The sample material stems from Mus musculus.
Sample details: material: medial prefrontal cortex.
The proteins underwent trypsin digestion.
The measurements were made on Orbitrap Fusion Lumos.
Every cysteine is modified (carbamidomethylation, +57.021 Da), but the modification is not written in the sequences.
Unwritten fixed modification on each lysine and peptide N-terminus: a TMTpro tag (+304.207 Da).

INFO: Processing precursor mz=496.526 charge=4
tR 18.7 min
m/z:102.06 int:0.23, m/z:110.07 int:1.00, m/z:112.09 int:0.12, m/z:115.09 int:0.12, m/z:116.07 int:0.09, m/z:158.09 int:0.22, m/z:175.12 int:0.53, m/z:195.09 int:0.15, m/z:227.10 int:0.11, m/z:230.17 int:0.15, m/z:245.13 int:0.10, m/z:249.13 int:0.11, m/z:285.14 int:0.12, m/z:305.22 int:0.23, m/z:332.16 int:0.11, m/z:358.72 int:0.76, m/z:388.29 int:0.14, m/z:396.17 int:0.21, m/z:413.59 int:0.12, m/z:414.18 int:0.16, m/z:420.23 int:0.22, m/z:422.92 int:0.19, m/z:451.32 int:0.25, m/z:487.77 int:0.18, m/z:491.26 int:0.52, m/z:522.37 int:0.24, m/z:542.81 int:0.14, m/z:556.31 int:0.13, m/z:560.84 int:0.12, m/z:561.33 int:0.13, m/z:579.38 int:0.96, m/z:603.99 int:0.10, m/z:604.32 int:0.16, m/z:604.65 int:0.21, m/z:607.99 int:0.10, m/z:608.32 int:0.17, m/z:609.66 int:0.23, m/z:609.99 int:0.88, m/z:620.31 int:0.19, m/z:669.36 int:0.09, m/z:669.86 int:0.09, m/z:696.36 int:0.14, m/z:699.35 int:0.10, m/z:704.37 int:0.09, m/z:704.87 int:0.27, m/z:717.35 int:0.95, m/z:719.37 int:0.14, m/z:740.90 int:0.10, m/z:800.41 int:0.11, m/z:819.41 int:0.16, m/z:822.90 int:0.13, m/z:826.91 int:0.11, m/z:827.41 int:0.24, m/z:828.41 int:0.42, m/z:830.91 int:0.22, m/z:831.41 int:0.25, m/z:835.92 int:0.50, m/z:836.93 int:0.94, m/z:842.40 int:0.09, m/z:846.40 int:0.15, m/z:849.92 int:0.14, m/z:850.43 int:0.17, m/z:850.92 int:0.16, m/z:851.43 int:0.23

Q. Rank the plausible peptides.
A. DREKEPEAASSR - firm, 99%

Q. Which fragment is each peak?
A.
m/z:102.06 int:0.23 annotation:Imm-E, m/z:110.07 int:1.00 annotation:?, m/z:112.09 int:0.12 annotation:Imm-R-NH3, m/z:115.09 int:0.12 annotation:?, m/z:116.07 int:0.09 annotation:?, m/z:158.09 int:0.22 annotation:y1-NH3, m/z:175.12 int:0.53 annotation:y1, m/z:195.09 int:0.15 annotation:?, m/z:227.10 int:0.11 annotation:?, m/z:230.17 int:0.15 annotation:?, m/z:245.13 int:0.10 annotation:y2-NH3, m/z:249.13 int:0.11 annotation:?, m/z:285.14 int:0.12 annotation:?, m/z:305.22 int:0.23 annotation:whole tag, m/z:332.16 int:0.11 annotation:y3-NH3, m/z:358.72 int:0.76 annotation:?, m/z:388.29 int:0.14 annotation:?, m/z:396.17 int:0.21 annotation:?, m/z:413.59 int:0.12 annotation:?, m/z:414.18 int:0.16 annotation:?, m/z:420.23 int:0.22 annotation:y4, m/z:422.92 int:0.19 annotation:b5^3, m/z:451.32 int:0.25 annotation:?, m/z:487.77 int:0.18 annotation:?, m/z:491.26 int:0.52 annotation:y5, m/z:522.37 int:0.24 annotation:?, m/z:542.81 int:0.14 annotation:?, m/z:556.31 int:0.13 annotation:?, m/z:560.84 int:0.12 annotation:b4-NH3^2, m/z:561.33 int:0.13 annotation:b4-NH3^2 isotope, m/z:579.38 int:0.96 annotation:?, m/z:603.99 int:0.10 annotation:?, m/z:604.32 int:0.16 annotation:?, m/z:604.65 int:0.21 annotation:?, m/z:607.99 int:0.10 annotation:?, m/z:608.32 int:0.17 annotation:?, m/z:609.66 int:0.23 annotation:?, m/z:609.99 int:0.88 annotation:?, m/z:620.31 int:0.19 annotation:y6, m/z:669.36 int:0.09 annotation:?, m/z:669.86 int:0.09 annotation:?, m/z:696.36 int:0.14 annotation:?, m/z:699.35 int:0.10 annotation:y7-H2O, m/z:704.37 int:0.09 annotation:y10^2, m/z:704.87 int:0.27 annotation:?, m/z:717.35 int:0.95 annotation:y7, m/z:719.37 int:0.14 annotation:?, m/z:740.90 int:0.10 annotation:?, m/z:800.41 int:0.11 annotation:?, m/z:819.41 int:0.16 annotation:?, m/z:822.90 int:0.13 annotation:?, m/z:826.91 int:0.11 annotation:?, m/z:827.41 int:0.24 annotation:?, m/z:828.41 int:0.42 annotation:?, m/z:830.91 int:0.22 annotation:?, m/z:831.41 int:0.25 annotation:?, m/z:835.92 int:0.50 annotation:?, m/z:836.93 int:0.94 annotation:?, m/z:842.40 int:0.09 annotation:?, m/z:846.40 int:0.15 annotation:y8, m/z:849.92 int:0.14 annotation:?, m/z:850.43 int:0.17 annotation:?, m/z:850.92 int:0.16 annotation:?, m/z:851.43 int:0.23 annotation:?

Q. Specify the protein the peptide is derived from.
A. Ubiquitin carboxyl-terminal hydrolase 39 (Usp39, Q3TIX9), residues 33 to 44.

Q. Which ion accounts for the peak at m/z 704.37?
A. You are looking at y10^2 at m/z 704.37, which corresponds to the last 10 residues (EKEPEAASSR), charge 2+.

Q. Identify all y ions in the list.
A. y1, y4, y5, y6, y7, y8 and y10.

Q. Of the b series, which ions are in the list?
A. b5.